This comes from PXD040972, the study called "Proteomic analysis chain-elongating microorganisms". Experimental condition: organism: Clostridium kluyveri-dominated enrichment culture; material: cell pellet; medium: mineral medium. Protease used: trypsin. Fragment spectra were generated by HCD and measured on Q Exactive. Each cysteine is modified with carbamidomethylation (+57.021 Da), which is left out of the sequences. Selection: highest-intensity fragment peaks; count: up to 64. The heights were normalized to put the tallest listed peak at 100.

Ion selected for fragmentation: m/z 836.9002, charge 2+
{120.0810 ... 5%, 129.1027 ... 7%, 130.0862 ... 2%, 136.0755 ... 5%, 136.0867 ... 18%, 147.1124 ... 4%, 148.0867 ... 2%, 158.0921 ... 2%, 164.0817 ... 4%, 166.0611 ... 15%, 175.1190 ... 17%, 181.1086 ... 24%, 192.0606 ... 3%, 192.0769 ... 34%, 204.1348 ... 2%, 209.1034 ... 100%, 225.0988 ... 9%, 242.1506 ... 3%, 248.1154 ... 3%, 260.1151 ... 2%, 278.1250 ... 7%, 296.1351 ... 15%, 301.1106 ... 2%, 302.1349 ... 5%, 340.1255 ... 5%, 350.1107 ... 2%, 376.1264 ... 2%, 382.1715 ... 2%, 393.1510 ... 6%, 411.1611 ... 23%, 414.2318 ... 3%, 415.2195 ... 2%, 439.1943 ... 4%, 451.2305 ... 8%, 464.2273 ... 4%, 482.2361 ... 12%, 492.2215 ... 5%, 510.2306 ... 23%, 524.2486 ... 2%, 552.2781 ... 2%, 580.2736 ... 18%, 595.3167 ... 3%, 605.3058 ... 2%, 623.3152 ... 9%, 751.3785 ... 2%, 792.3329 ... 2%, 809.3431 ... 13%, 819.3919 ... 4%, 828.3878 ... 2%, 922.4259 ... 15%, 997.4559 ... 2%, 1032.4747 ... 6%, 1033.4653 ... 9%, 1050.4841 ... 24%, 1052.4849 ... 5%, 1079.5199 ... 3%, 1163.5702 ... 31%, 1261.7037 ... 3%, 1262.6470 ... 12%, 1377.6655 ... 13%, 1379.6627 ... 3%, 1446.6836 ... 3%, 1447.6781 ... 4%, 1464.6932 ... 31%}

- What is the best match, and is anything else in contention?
  AHSDVIQINDEFER
Posterior probability: 99%

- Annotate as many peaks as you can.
  b2	209.1034
y12	1464.6932
y9	1163.5702
a2	181.1086
y8	1050.4841
b5	510.2306
b4	411.1611
y4	580.2736
y1	175.1190
y7	922.4259
b3	296.1351
y6	809.3431
y11	1377.6655
y10	1262.6470
a5	482.2361
y8-NH3	1033.4653
b6	623.3152
int HS	225.0988
y3	451.2305
b3-H2O	278.1250
b4-H2O	393.1510
y8-H2O	1032.4747
immonium F	120.0810
b5-H2O	492.2215
int HSD	340.1255
int SDV	302.1349
y12-NH3	1447.6781
int HSDV	439.1943
y12-H2O	1446.6836
int IQ	242.1506
a6	595.3167
b7	751.3785
b6-H2O	605.3058
y1-NH3	158.0921
int SDVI	415.2195
precursor-NH3++	828.3878

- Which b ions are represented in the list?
  b2, b3, b4, b5, b6 and b7.

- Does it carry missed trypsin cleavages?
  Missed sites: 0.

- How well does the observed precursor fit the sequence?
  The calculated m/z comes out at 836.8999, for an error of +0.3 ppm.

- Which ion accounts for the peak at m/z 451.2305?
  m/z 451.2305 is labelled y3, which refers to the last 3 residues (FER), charge 1+.